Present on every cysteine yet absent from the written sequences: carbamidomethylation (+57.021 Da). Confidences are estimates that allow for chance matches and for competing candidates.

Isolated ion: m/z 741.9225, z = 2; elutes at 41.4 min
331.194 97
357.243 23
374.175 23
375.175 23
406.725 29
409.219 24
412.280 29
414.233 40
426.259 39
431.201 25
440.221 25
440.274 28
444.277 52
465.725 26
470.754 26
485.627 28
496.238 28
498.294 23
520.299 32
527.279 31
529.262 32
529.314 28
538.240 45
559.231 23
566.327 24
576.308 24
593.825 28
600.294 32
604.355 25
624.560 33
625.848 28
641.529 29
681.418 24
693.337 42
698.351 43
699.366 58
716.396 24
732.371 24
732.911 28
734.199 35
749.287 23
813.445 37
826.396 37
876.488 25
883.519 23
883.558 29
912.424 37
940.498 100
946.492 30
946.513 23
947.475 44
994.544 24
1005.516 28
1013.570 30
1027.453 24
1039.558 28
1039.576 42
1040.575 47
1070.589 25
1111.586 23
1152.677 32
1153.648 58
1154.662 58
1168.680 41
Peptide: KGEVDAVLQVLPSK, almost certain, 99%
Formula: C66H115N17O21
Calculated monoisotopic mass: 1481.8453 Da
Error: -10.0 ppm
Backbone bonds with an ion: 9 of 13
Observed mass: 1481.830 Da
Stretches of unproven order: K1-E3, P12-K14
Matched peaks: b9 940.498, y3 331.194, b7 699.366, y4 444.277, b10 isotope 1040.575, b10 1039.576, y11 1168.680, b4 414.233, b11 1152.677, b10²⁺ 520.299, b5 529.262, b6 600.294, b8²⁺ 406.725, y8 883.558, prec-H2O²⁺ 732.911, b9²⁺ 470.754

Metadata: Sample conditions: organism: Macaca fascicularis; material: sperm. The protease here was trypsin. Recorded on timsTOF Pro.